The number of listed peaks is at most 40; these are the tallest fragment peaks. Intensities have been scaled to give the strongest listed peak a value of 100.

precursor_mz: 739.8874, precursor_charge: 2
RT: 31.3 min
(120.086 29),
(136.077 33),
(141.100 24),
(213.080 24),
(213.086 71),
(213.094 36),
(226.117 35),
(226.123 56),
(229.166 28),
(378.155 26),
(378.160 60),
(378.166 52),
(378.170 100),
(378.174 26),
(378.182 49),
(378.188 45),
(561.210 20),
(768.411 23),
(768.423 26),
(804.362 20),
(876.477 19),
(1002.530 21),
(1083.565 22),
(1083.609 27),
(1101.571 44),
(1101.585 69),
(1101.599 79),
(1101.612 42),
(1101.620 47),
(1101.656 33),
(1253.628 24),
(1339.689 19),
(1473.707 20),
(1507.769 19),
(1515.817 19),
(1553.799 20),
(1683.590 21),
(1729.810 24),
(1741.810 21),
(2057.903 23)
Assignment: PQETAKLFSVPDF, good
PTMs: none | Monoisotopic mass: 1477.7453 Da | Matched intensity: 19% | Bonds covered: 4 of 12 | From protein: Major vault protein (MVP, Q14764) | Protein positions: 555-567 | Order not shown by the fragments: P1-Q2, E3-L7, F8-S9, P11-F13
Fragment annotation: 226.117 = b2, 378.166 = y3, 768.423 = b7, 1002.530 = b9, 1083.565 = b10-18, 1101.599 = b10, 1253.628 = y11

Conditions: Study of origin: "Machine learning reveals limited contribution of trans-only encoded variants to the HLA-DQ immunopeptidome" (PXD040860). Species: Homo sapiens. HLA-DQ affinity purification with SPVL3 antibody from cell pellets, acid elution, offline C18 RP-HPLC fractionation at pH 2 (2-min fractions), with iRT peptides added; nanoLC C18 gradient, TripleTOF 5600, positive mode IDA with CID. Experimental condition: run type: fraction series; strain: IHW09060; material: HLA-homozygous B lymphoblastoid cells; medium: RPMI with 15% fetal bovine serum and sodium pyruvate; extract: HLA-DQ-bound peptides (SPVL3 antibody affinity eluate); fraction: RP-HPLC fraction 24. Keep in mind that nobody digested this sample with a protease before measuring it. MS/MS acquired on TripleTOF 5600.